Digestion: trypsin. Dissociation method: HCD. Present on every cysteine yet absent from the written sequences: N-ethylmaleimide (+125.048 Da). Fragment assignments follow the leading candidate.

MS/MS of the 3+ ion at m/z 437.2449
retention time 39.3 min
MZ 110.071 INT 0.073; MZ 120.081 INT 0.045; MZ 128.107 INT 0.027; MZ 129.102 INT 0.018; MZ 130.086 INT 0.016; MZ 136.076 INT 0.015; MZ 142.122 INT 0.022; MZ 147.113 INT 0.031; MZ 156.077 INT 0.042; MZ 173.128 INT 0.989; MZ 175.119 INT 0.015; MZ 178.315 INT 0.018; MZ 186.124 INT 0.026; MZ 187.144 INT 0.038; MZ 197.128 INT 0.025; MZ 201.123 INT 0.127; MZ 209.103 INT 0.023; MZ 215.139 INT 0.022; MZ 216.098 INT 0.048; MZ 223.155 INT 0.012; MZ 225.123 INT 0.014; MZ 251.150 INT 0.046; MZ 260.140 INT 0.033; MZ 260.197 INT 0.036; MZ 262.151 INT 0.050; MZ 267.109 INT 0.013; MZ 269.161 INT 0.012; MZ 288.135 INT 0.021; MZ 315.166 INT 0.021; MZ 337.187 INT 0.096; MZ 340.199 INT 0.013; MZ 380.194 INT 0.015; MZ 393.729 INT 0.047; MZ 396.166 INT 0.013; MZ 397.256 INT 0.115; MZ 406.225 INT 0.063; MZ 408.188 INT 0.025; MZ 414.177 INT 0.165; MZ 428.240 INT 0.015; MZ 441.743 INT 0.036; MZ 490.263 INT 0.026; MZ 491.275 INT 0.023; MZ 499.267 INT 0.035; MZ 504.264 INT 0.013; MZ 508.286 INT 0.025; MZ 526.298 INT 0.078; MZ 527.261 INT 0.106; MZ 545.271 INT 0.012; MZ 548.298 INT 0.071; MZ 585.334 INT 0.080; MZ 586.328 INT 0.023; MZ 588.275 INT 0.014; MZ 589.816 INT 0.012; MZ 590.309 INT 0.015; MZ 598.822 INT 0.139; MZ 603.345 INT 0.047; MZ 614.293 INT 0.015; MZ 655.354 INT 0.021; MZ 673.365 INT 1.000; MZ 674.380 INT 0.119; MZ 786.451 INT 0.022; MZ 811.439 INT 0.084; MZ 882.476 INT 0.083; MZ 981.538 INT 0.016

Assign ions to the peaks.
- 175.119: y1
- 262.151: y2
- 490.263: y4
- 603.345: y5
- 674.380: y6
- 811.439: y7
- 406.225: y7^2
- 882.476: y8
- 441.743: y8^2
- 981.538: y9
- 491.275: y9^2
- 548.298: y10^2
- 598.822: y11^2
- 215.139: b2
- 585.334: y5-H2O
- 589.816: y11-H2O^2
- 590.309: y11-NH3^2
- 197.128: b2-H2O
- 187.144: a2
- 315.166: internal-TNV
- 110.071: Imm-H

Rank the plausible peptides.
ITNVAHALVESR (prob. 0.99)

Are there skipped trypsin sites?
None present.

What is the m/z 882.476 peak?
The annotation at m/z 882.476 is y8, which stands for the last 8 residues (AHALVESR), charge 1+.

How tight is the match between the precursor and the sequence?
The error is -1.6 ppm, given a calculated m/z of 437.2456.